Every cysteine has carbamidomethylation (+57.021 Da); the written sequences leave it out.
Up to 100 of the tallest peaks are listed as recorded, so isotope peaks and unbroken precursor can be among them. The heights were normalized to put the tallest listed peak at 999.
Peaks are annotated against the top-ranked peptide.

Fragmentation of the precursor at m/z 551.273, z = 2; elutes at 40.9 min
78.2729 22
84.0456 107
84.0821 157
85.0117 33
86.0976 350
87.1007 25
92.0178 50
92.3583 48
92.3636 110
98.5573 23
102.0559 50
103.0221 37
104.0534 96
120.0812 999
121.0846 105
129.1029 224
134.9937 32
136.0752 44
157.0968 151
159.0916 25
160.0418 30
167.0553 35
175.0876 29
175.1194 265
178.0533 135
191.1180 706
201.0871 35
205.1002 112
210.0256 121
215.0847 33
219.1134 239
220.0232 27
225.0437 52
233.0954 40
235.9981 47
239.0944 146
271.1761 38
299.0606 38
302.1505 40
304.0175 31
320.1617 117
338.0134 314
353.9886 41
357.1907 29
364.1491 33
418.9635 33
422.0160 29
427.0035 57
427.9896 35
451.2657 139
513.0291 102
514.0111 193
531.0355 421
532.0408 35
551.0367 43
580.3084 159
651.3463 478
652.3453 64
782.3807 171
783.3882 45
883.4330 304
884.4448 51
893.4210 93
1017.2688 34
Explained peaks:
m/z 84.0456: Imm-E-H2O
m/z 86.0976: Imm-L/I
m/z 87.1007: Imm-L/I isotope
m/z 102.0559: Imm-E
m/z 104.0534: Imm-M
m/z 120.0812: Imm-F
m/z 121.0846: Imm-F isotope
m/z 136.0752: Imm-Y
m/z 175.1194: y1
m/z 191.1180: a2
m/z 201.0871: internal-AE
m/z 205.1002: internal-TM-CO
m/z 215.0847: internal-TM-H2O
m/z 219.1134: b2
m/z 233.0954: internal-TM
m/z 271.1761: y2-NH3
m/z 302.1505: b3-H2O
m/z 320.1617: b3
m/z 364.1491: internal-AEY
m/z 451.2657: y3
m/z 580.3084: y4
m/z 651.3463: y5
m/z 652.3453: y5 isotope
m/z 782.3807: y6
m/z 783.3882: y6 isotope
m/z 883.4330: y7
Leading candidate: AFTMAEYLR
Confidence: almost certain
Theoretical neutral mass: 1100.5325 Da
Bonds covered: 6 of 8
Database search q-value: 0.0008
Precursor neutral mass: 1100.531 Da
Residues the ladder does not order: A1-F2, Y7-L8

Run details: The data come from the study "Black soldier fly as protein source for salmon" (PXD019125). The sample was taken from Salmo salar. Sample conditions: material: skin mucus; time: 7 weeks of feeding. Protease for the digest: trypsin. The spectra come from Q Exactive, and fragmentation was by HCD.